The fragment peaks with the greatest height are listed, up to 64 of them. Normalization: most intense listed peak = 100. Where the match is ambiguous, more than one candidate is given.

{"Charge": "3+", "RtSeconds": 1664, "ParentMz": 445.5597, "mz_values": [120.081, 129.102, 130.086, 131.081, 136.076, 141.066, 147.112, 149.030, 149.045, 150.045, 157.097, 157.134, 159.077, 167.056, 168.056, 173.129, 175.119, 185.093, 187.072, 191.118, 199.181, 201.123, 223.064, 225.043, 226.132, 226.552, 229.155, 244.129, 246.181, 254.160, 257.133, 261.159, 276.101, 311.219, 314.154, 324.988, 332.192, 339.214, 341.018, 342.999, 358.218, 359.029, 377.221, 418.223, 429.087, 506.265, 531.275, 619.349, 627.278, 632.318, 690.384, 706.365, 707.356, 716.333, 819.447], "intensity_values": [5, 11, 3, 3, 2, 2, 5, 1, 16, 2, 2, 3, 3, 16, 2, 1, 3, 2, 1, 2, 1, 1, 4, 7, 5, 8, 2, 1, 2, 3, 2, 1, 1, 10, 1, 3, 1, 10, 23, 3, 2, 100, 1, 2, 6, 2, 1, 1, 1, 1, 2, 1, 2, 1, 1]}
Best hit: ASDDKQAIEMVK
Probability: 0.90
Also possible: none in contention
Mass error: +1.9 ppm | Bond coverage: 8 of 11 | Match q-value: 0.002 | Protein: Methylmalonyl-CoA carboxyltransferase (CBS1_05640, A0AAE5XBQ1) | Position in protein: 230-241 | Taxon: Fervidobacterium changbaicum | Measured neutral mass: 1333.657 Da | Order not shown by the fragments: D3-Q6
Assignments:
129.102 → y1-H2O+
130.086 → y1-NH3+
131.081 → a2+
141.066 → b2-H2O+
147.112 → y1+
159.077 → b2+
229.155 → y2-NH3+
246.181 → y2+
377.221 → y3+
506.265 → y4+
619.349 → y5+
627.278 → b6-H2O+
632.318 → y11++
690.384 → y6+
716.333 → b7+

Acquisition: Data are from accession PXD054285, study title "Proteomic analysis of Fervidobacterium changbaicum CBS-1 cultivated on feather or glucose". Organism: Fervidobacterium changbaicum. Sample details: strain: CBS-1; genome: CP026721. Peptides were produced with trypsin as the protease. The mass spectrometer was Orbitrap Exploris 480.